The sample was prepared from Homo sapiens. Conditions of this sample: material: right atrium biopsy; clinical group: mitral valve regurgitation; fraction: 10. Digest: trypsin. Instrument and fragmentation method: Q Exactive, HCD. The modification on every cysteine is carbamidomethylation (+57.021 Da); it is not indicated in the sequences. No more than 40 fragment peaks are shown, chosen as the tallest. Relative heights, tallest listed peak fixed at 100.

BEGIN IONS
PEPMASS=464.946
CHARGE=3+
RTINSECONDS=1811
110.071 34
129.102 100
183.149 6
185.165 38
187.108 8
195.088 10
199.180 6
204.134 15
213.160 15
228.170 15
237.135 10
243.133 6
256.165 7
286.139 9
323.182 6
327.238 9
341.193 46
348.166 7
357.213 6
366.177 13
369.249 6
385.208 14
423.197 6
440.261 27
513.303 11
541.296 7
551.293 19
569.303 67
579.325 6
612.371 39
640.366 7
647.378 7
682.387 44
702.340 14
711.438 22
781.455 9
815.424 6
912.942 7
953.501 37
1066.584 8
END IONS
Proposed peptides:
- VKVLGDVIEVHGK, 99%
Modified residues: none; Formula: C63H109N17O18; Theoretical neutral mass: 1391.8136 Da; Explained intensity: 88%; Backbone bonds with an ion: 10 of 12; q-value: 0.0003; Neutral mass: 1391.816 Da
Ions assigned: 110.071 = imm(H), 129.102 = y1-18, 185.165 = internal VL-28, 187.108 = y2-17, 195.088 = internal HG, 204.134 = y2, 213.160 = internal VL, 228.170 = b2, 237.135 = internal VH, 243.133 = internal IE, 286.139 = internal LGD, 323.182 = y3-18, 327.238 = b3, 341.193 = y3, 348.166 = internal EVH-18, 366.177 = internal EVH, 385.208 = internal VLGD, 423.197 = internal EVHG, 440.261 = y4, 551.293 = y5-18, 569.303 = y5, 612.371 = b6, 647.378 = y12(2+), 682.387 = y6, 711.438 = b7, 781.455 = y7, 953.501 = y9, 1066.584 = y10